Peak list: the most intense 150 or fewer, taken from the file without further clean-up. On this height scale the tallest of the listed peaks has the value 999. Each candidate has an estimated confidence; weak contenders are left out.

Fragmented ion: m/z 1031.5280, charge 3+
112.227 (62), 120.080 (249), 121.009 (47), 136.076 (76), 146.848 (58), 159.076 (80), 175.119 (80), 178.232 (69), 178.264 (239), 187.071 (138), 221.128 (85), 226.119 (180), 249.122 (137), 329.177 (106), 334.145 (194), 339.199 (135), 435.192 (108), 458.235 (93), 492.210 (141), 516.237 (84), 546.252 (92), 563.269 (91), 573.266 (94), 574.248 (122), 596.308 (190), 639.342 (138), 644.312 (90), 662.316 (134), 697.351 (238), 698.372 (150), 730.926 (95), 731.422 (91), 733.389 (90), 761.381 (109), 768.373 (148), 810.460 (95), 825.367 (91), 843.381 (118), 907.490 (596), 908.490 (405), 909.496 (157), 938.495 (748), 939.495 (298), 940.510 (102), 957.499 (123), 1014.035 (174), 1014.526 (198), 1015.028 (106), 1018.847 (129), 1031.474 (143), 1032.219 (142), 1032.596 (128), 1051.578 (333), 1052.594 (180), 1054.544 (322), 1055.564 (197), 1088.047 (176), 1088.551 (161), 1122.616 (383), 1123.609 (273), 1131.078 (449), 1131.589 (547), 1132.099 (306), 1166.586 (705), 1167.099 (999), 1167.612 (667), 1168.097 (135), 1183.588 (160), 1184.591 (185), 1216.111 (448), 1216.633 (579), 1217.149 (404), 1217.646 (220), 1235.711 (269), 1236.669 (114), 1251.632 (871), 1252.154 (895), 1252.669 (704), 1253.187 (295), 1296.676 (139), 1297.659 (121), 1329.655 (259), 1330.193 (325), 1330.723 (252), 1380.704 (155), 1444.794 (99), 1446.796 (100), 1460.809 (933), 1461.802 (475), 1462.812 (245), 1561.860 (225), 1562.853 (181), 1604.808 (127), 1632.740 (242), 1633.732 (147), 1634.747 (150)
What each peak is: no assignments
Likeliest peptide: no confident match

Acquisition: Experimental condition: organism: Saccharomyces cerevisiae. enzyme=trypsin. Fragmentation: HCD.